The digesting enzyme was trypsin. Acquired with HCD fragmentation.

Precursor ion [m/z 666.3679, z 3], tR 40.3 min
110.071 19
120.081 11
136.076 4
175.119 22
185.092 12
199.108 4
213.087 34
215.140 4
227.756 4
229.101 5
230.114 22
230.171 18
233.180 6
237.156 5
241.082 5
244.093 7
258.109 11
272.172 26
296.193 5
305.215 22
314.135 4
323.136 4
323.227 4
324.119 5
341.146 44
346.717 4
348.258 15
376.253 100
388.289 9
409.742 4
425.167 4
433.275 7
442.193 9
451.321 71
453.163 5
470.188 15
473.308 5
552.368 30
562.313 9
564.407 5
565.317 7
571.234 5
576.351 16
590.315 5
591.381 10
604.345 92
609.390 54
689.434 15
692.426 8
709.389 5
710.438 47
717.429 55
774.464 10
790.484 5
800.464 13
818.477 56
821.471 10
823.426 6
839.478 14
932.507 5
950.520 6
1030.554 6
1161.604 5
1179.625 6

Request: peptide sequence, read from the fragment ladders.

The precursor m/z of 666.3679 at charge 3+ translates to a neutral mass of 1996.082 Da.

Start at 19.018 (water plus a proton) and follow the y series from the C-terminus:
y1 451.321: +432.303 = K(+304.21)
y2 552.368: +101.047 = T
y3 609.390: +57.022 = G
y4 710.438: +101.048 = T
y5 839.478: +129.040 = E
y ion 1179.625: +340.147 = a gap (residues unknown)
Subtract the last y ion from the whole peptide (MH+): 817.46 = a gap (residues unknown)

b series from the N-terminal end, starting value H+ (1.007):
b1 376.253: +375.246 = A with the terminal +304.21
b2 473.308: +97.055 = P
b3 604.345: +131.037 = M
b4 717.429: +113.084 = L/I
b5 818.477: +101.048 = T
b7 1030.554: +212.077 = perhaps D + P (order unknown)

Joining the ladders at b 1030.554 and y 839.478: 128.06 = Q

So far the sequence reads [TMTpro]-APMLT<212.077>QETGTK[TMTpro], with masses in place of the unread parts. Mass does not tell L from I, so L stands for either.

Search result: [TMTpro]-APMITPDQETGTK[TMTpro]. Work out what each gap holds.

The gap of 212.077 is PD, calculated 212.080.
Whole peptide: calculated 1996.080 Da, measured 1996.082.

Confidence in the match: secure, 99%
Matched peaks: 376.253: b1, 604.345: b3, 451.321: y1, 818.477: b5, 717.429: b4, 609.390: y3, 710.438: y4, 341.146: internal PDQ, 213.087: internal PD, 552.368: y2, 230.114: internal QE-CO, 305.215: cleaved tag, 576.351: a3, 689.434: a4, 470.188: internal PDQE, 348.258: a1, 839.478: y5, 800.464: b5-H2O, 185.092: internal PD-CO, 258.109: internal QE, 591.381: y3-H2O, 821.471: y5-H2O, 442.193: internal TPDQ, 692.426: y4-H2O, 244.093: internal DQ, 950.520: y6-NH3, 1179.625: y8, 1030.554: b7, 1161.604: y8-H2O, 571.234: internal PDQET, 229.101: internal PM, 296.193: y3-H2O++, 473.308: b2, 590.315: y8++, 790.484: a5, 199.108: internal TP, 215.140: internal IT, 346.717: y4-H2O++, 314.135: internal TPD